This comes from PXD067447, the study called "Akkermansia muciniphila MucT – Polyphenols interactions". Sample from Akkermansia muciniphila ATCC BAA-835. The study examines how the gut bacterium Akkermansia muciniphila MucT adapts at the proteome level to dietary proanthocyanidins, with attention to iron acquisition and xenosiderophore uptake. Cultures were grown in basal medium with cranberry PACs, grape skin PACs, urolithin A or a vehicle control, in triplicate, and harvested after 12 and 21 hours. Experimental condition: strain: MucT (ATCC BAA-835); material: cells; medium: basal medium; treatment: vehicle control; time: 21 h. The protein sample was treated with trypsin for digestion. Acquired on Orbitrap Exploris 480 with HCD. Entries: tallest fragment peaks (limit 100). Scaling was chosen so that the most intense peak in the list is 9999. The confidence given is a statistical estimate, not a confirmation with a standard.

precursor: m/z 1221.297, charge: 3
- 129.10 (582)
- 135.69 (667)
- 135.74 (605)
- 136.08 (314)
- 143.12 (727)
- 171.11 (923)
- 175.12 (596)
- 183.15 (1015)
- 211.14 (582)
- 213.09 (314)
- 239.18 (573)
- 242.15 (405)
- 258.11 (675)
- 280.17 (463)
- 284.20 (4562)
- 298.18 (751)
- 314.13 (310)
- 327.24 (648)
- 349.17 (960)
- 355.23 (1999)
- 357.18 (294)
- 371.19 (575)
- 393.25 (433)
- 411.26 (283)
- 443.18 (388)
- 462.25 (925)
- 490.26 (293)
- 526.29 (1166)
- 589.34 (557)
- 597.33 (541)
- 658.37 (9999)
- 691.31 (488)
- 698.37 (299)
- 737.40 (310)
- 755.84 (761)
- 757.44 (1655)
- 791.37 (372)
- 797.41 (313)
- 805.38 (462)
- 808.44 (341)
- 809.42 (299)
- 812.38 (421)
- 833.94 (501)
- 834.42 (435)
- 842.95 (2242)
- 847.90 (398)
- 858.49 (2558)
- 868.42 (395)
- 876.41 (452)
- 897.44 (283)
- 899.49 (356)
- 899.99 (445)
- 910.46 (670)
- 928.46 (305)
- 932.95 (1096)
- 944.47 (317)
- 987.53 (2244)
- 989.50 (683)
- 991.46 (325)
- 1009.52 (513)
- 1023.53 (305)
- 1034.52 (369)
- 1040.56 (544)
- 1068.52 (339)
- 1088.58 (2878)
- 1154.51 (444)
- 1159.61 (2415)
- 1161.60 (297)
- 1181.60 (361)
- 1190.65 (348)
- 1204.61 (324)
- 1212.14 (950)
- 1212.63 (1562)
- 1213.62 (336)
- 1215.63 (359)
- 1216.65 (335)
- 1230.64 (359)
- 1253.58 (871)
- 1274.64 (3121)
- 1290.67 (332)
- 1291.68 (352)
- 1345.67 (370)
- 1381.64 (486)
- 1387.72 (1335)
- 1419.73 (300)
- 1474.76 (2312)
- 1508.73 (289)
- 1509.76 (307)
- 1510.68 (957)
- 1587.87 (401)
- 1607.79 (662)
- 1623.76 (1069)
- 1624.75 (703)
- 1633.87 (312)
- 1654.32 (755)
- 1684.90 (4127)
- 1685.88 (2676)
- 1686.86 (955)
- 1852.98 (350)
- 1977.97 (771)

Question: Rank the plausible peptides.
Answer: GILAPDTEFSKADYVQELPISLDATETVPVLC(pam)R
Match confidence: fairly high, 90%
Close rivals: n/a

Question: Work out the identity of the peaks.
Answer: 175.12 is y1+, 349.17 is y2+, 462.25 is y3+, 658.37 is y5+, 757.44 is y6+, 858.49 is y7+, 987.53 is y8+, 1088.58 is y9+, 1274.64 is y11+, 1387.72 is y12+, 1474.76 is y13+, 1684.90 is y15+, 842.95 is y15++, 899.49 is y16++, 1654.32 is y29++, 171.11 is b2+, 284.20 is b3+, 355.23 is b4+, 797.41 is b8+, 944.47 is b9+, 1159.61 is b11+, 1230.64 is b12+, 1345.67 is b13+, 1508.73 is b14+, 1607.79 is b15+, 868.42 is b16++, 932.95 is b17++, 1977.97 is b18+, 989.50 is b18++, 833.94 is y15-H2O++, 1212.63 is b12-H2O+, 1213.62 is b12-NH3+, 143.12 is a2+, 327.24 is a4+, 1215.63 is prec-NH3+++, 183.15 is int LP-CO, 211.14 is int LP, 213.09 is int PD, 258.11 is int QE, 280.17 is int PIS-H2O, 298.18 is int PIS, 314.13 is int PDT, 357.18 is int VQE, 371.19 is int QEL, 411.26 is int LPIS, 443.18 is int PDTE, 526.29 is int PISLD, 597.33 is int PISLDA, 136.08 is Imm-Y, 899.99 is y16++ isotope

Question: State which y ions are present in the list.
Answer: y1, y2, y3, y5, y6, y7, y8, y9, y11, y12, y13, y15, y16 and y29.

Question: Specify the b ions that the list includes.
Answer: b2, b3, b4, b8, b9, b11, b12, b13, b14, b15, b16, b17 and b18.

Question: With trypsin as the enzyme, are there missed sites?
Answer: No cut occurred after K11, so the count is 1.

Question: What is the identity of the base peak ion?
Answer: Peak m/z 658.37 -> y5+: the last 5 residues (PVLCR), charge 1+.